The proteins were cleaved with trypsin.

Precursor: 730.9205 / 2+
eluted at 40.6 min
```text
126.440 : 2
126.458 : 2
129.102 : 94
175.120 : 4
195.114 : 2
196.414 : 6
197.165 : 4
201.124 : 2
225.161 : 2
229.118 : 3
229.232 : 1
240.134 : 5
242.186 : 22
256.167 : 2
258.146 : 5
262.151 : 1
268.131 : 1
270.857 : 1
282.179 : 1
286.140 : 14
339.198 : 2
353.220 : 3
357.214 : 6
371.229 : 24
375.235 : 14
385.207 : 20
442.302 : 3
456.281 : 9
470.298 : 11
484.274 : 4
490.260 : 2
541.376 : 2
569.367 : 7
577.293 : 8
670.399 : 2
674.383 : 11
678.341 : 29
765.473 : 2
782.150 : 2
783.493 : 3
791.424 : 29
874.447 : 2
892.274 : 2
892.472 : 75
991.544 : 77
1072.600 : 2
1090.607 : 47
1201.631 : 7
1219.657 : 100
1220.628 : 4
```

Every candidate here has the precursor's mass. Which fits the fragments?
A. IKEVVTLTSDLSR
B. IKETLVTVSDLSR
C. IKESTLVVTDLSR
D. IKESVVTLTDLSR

IKEVVTLTSDLSR, choice A.

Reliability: 0.99
Marked peaks:
* 1219.657 = y11+
* 991.544 = y9+
* 892.472 = y8+
* 1090.607 = y10+
* 791.424 = y7+
* 678.341 = y6+
* 371.229 = b3+
* 242.186 = b2+
* 375.235 = y3+
* 674.383 = y12++
* 470.298 = b4+
* 456.281 = int(KEVV)
* 577.293 = y5+
* 569.367 = b5+
* 1201.631 = y11-H2O+
* 357.214 = int(KEV)
* 240.134 = int(KE-H2O)
* 258.146 = int(KE)
* 175.120 = y1+
* 783.493 = b7+
* 442.302 = a4+
* 353.220 = b3-H2O+
* 229.118 = int(EV)
* 225.161 = b2-NH3+
* 1072.600 = y10-H2O+
* 490.260 = y4+
* 201.124 = int(VT)
* 262.151 = y2+